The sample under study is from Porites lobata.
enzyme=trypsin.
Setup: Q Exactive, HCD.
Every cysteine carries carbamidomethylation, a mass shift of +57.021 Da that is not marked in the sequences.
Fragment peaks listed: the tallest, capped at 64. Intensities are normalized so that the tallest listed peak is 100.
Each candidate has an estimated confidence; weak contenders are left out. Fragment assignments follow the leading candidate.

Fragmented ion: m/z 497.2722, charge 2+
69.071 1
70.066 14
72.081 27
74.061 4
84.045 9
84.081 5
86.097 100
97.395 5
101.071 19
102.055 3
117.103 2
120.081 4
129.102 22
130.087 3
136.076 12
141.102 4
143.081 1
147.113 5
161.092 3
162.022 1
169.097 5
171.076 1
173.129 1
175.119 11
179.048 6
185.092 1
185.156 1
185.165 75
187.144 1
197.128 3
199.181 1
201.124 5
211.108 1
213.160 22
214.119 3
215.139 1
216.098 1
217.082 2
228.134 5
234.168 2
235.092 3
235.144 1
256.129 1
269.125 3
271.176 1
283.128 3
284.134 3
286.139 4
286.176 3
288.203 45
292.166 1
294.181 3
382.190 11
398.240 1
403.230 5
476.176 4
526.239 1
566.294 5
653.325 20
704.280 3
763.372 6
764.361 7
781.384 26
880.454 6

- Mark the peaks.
  175.119: y1; 288.203: y2; 403.230: y3; 566.294: y4; 653.325: y5; 781.384: y6; 880.454: y7; 213.160: b2; 271.176: y2-NH3; 763.372: y6-H2O; 764.361: y6-NH3; 382.190: y6-H2O^2; 185.165: a2; 216.098: internal-QS; 228.134: internal-VQ; 72.081: imm. V; 84.045: imm. Q-NH3; 86.097: imm. L/I; 101.071: imm. Q; 136.076: imm. Y

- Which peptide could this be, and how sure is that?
  IVQSYDLR 99%

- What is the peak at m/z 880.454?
  The peak at m/z 880.454 is assigned to y7, which represents the last 7 residues (VQSYDLR), charge 1+.

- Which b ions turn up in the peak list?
  b2.